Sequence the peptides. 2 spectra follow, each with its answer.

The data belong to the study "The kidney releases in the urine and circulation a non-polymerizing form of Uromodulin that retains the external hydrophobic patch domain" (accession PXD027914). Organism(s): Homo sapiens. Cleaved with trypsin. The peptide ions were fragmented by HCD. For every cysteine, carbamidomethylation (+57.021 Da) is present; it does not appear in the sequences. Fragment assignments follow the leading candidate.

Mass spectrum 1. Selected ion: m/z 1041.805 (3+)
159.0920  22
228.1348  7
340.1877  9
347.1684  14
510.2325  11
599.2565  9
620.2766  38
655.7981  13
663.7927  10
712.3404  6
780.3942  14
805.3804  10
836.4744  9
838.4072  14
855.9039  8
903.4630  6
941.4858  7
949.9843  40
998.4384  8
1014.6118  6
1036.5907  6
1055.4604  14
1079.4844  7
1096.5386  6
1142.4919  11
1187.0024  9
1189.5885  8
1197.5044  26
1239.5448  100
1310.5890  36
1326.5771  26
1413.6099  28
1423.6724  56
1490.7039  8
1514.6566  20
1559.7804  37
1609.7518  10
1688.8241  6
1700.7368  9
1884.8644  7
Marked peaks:
mz,ion
347.1684,y(3)+ +GDR
510.2325,y(4)+ +Y
838.4072,y(8)+
998.4384,y(9)+ +C
1055.4604,y(10)+ +G
1142.4919,y(11)+ +S
1239.5448,y(12)+ +P
620.2766,y(12)++
1326.5771,y(13)+ +S
663.7927,y(13)++
1413.6099,y(14)+ +S
1514.6566,y(15)+ +T
1700.7368,y(16)+ +W
1197.5044,b(11)+
599.2565,b(11)++
1310.5890,b(12)+ +I
655.7981,b(12)++
1423.6724,b(13)+ +I
712.3404,b(13)++
1609.7518,b(14)+ +W
805.3804,b(14)++
855.9039,b(15)++ +T
1884.8644,b(17)+ +SS
159.0920,imm W
Match: SDSVTSDRGYEIIWTSSPSGCGGTLYGDR
Match confidence: 0.90
Next best: -
Intensity explained: 73%
Protein's organism: Homo sapiens

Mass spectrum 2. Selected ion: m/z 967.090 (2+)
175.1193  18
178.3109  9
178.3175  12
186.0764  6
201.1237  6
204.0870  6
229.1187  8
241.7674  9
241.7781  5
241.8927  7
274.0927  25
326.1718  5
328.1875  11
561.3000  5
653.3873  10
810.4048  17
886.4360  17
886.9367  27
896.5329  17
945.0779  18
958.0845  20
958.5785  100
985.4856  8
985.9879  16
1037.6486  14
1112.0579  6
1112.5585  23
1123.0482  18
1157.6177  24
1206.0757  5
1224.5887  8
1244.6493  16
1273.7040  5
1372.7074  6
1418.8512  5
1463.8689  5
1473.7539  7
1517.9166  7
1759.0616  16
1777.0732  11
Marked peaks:
mz,ion
175.1193,y(1)+ +R
1037.6486,y(10)+
1463.8689,y(15)+
1777.0732,y(18)+ +LTV
896.5329,b(9)+
653.3873,b(13)++
1418.8512,b(14)+ +L
1517.9166,b(15)+ +V
1759.0616,b(18)+ +GAL
958.0845,p-H2O++
958.5785,p-NH3++
201.1237,internal-TV
Match: RLTVGAAQVPAQLLVGALR
Match confidence: 0.90
Next best: -
Intensity explained: 41%
Protein's organism: Homo sapiens